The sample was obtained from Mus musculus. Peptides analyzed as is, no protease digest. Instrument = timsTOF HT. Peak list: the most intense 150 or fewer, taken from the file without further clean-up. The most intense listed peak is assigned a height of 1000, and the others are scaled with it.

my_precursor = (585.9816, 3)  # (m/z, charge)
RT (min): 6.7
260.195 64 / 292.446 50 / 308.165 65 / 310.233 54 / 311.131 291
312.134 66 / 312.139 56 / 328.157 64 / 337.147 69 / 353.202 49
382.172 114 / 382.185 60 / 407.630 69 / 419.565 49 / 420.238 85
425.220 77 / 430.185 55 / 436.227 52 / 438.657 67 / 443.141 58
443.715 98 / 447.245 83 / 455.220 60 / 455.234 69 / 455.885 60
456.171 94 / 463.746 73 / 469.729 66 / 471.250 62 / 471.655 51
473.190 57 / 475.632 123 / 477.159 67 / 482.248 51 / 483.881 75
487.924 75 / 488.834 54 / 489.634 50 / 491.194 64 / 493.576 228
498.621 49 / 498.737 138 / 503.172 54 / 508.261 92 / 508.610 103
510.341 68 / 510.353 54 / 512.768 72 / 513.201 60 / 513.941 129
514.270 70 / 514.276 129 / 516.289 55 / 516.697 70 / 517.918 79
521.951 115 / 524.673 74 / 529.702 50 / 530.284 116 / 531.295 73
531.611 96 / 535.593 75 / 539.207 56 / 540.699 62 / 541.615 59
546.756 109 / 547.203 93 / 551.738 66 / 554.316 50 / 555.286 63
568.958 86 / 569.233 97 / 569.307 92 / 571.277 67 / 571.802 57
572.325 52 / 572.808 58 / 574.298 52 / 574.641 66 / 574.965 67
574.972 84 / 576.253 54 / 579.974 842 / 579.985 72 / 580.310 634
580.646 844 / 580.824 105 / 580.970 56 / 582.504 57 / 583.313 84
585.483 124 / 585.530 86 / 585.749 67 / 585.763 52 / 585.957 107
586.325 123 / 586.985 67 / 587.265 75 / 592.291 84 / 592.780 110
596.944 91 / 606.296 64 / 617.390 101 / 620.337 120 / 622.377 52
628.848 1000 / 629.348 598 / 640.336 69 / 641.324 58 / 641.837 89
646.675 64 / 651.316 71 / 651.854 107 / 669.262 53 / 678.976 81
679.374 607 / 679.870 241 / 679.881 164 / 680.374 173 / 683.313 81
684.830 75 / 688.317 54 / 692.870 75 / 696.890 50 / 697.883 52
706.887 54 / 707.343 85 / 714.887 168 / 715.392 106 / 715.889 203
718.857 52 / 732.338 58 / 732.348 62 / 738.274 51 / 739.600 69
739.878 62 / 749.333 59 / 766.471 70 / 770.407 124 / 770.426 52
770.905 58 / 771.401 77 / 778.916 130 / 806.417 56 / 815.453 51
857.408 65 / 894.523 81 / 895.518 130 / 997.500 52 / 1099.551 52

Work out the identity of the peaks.
628.848 y10++, 580.646 precursor-H2O+++ iso2, 579.974 precursor-H2O+++, 580.310 precursor-H2O+++ iso1, 679.374 y11++, 629.348 y10++ iso1, 311.131 b3-NH3, 679.870 y11++ iso1, 680.374 y11++ iso2, 714.887 y12++, 679.881 y11++ iso1, 778.916 y13++, 770.407 y13-NH3++, 620.337 y10-NH3++, 382.172 b4-NH3, 715.392 y12++ iso1, 707.343 b7-H2O, 683.313 b12-H2O++, 894.523 y7, 771.401 y13-NH3++ iso2, 766.471 y6, 510.341 y4, 312.134 b3-NH3 iso1, 260.195 y2, 328.157 b3, 739.878 b13-H2O++, 770.905 y13-NH3++ iso1, 571.802 y9-NH3++, 516.289 y8++

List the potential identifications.
QAQATPQHQQQHLLK (prob. 0.99)

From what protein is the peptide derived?
AP2-associated protein kinase 1 (Aak1, Q3UHJ0), residues 456 to 470.

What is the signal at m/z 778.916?
It is y13++ at m/z 778.916: the last 13 residues (QATPQHQQQHLLK), charge 2+.

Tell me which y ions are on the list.
y2, y4, y6, y7, y8, y10, y11, y12 and y13.